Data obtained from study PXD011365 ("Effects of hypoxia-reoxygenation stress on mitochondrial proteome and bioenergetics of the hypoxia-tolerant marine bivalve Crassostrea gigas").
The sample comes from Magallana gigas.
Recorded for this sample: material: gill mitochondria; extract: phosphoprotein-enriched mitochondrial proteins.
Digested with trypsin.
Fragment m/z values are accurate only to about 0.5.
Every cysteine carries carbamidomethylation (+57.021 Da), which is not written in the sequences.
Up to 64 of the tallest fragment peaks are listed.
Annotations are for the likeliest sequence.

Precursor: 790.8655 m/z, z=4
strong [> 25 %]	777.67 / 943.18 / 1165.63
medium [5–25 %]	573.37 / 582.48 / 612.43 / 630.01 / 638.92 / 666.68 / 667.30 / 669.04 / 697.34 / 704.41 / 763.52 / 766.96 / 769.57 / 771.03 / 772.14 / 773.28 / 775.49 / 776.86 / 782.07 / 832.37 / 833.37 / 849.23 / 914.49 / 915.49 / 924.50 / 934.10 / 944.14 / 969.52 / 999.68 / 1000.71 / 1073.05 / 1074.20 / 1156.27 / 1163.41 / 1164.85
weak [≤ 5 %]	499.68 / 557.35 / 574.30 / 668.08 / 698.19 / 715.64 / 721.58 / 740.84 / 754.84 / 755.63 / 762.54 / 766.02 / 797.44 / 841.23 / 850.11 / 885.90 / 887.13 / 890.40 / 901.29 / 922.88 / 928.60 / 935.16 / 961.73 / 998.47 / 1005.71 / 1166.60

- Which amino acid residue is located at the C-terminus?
  Lysine, K.

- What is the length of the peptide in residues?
  It has 28 residues.

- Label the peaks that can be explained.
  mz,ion
849.23,y15^2
914.49,y16^2 +M
943.18,y17^2 +G
999.68,y18^2 +L
1073.05,y19^2 +F
1164.85,y21^2 +PS
557.35,b5
704.41,b6 +F
832.37,b7 +Q
1163.41,b10 +PSF
638.92,b11^2 +L
934.10,y17-18^2
998.47,b9-18
833.37,b7 iso1

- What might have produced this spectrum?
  {"CPEAVFQPSFLGMESSGIHETTYNSIMK": "confident, 99%"}